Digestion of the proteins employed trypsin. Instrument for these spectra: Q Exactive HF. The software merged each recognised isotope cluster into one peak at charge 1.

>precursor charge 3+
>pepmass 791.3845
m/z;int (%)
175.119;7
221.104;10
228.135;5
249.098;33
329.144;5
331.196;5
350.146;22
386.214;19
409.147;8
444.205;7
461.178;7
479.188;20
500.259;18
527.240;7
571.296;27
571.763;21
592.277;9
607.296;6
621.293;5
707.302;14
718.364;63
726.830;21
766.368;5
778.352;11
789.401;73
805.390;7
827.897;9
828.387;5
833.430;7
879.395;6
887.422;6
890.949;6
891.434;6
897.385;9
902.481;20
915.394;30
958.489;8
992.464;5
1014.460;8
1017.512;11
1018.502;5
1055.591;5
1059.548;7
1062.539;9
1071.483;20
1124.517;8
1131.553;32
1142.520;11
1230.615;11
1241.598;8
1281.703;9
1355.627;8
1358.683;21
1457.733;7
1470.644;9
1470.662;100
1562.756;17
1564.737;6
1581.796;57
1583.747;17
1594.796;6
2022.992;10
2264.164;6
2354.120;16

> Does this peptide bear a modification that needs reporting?
Yes. Mods: cyclisation to pyroglutamate on the N-terminus.

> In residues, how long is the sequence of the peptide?
Residue count: 22.

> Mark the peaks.
- y1, 175.119
- a2, 221.104
- internal VGA, 228.135
- b2, 249.098
- internal VND, 329.144
- b3, 350.146
- y3, 386.214
- b4-18, 461.178
- b4, 479.188
- y4, 500.259
- b10-18^2, 527.240
- y5, 571.296
- b11^2, 571.763
- b5, 592.277
- y11-17^2, 607.296
- b12^2, 621.293
- b6, 707.302
- y6, 718.364
- b14-18^2, 726.830
- b7, 778.352
- y7, 789.401
- b16^2, 827.897
- y16^2, 833.430
- y17^2, 890.949
- b8-18, 897.385
- y8, 902.481
- b8, 915.394
- b9, 1014.460
- y9, 1017.512
- y20^2, 1062.539
- b10, 1071.483
- b11-18, 1124.517
- y10, 1131.553
- b11, 1142.520
- y11, 1230.615
- b12, 1241.598
- b13, 1355.627
- y13, 1358.683
- y14, 1457.733
- b14, 1470.662
- b15, 1583.747
- y15, 1594.796
- y19, 2022.992

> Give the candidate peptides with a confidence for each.
[-17.0265]-QHTEIDAHVGAVNDLAFANPNR
Confidence in the match: near certain
Lower-ranked matches: n/a

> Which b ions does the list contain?
b2, b3, b4, b5, b6, b7, b8, b9, b10, b11, b12, b13, b14, b15 and b16.

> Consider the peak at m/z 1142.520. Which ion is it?
The peak at m/z 1142.520 is the ion b11, which here means the first 11 residues (QHTEIDAHVGA), charge 1+.

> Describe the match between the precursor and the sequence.
Since the calculated m/z is 791.3841, the error works out to +0.5 ppm.

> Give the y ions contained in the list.
y1, y3, y4, y5, y6, y7, y8, y9, y10, y11, y13, y14, y15, y16, y17, y19 and y20.